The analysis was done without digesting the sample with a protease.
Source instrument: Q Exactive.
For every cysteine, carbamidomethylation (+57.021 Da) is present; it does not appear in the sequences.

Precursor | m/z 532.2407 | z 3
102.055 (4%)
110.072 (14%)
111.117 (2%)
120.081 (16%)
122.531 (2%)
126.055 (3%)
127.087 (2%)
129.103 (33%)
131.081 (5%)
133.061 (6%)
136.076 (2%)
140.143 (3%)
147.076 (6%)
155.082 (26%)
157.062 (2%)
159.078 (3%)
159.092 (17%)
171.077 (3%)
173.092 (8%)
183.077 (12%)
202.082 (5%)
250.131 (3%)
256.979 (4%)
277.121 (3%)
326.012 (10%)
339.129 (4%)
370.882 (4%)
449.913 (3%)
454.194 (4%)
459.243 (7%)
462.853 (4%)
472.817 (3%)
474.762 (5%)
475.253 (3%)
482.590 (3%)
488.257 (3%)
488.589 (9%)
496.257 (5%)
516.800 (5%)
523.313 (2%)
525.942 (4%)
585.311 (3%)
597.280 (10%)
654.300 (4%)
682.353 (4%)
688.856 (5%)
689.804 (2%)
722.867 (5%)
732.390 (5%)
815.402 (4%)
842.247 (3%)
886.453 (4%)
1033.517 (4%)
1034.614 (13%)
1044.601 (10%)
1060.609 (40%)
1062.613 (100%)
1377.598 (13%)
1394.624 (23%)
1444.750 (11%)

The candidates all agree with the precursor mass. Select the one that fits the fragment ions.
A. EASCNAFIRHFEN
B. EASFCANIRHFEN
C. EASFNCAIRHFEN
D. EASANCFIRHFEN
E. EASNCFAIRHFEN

E: EASNCFAIRHFEN. b and y ions with a match: 5 for A, 4 for B, 5 for C, 4 for D and 7 for E.

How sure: 0.99
Fragment ions: 102.06 [a1] | 110.07 [imm. H] | 120.08 [imm. F] | 133.06 [y1] | 173.09 [a2] | 183.08 [b2-H2O] | 597.28 [y9^2+] | 654.30 [y10^2+] | 815.40 [y6] | 886.45 [y7] | 1033.52 [y8] | 1377.60 [y11-NH3] | 1394.62 [y11]